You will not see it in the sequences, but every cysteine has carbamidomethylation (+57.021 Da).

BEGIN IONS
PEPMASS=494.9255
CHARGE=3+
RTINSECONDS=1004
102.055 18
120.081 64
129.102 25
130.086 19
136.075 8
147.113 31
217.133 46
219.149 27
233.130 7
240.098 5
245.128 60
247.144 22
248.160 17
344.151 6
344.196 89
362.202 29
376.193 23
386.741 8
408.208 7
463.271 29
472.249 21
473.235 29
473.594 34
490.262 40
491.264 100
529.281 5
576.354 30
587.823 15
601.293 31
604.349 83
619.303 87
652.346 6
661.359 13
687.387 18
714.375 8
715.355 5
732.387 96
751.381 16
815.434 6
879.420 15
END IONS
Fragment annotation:
102.055 → imm(E)
120.081 → imm(F)
129.102 → y(1)-H2O
130.086 → y(1)-NH3
147.113 → y(1)
217.133 → a(2)
219.149 → FV-CO internal
245.128 → b(2)
247.144 → FV internal
248.160 → y(2)
344.196 → b(3)
362.202 → y(3)
463.271 → a(4)
472.249 → y(4)-H2O
473.235 → y(4)-NH3
473.594 → precursor-CH4SO 3+
490.262 → y(4)
491.264 → b(4)
576.354 → a(5)
601.293 → y(5)-H2O
604.349 → b(5)
619.303 → y(5)
687.387 → b(6)-CH4SO
714.375 → y(6)-H2O
715.355 → y(6)-NH3
732.387 → y(6)
751.381 → b(6)
879.420 → y(7)
Proposed sequence: PFVFLM[+15.9949]IEQNTK [near certain]
Chemical formula: C69H107N15O19S; Calculated monoisotopic mass: 1481.7588 Da; Bond coverage: 10 of 11; Protein: Alpha-1-antitrypsin (SERPINA1, P01009); Location: 393-404; Neutral mass: 1481.755 Da

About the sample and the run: organism=Homo sapiens. Proteolysis: trypsin. The method of fragmentation was HCD.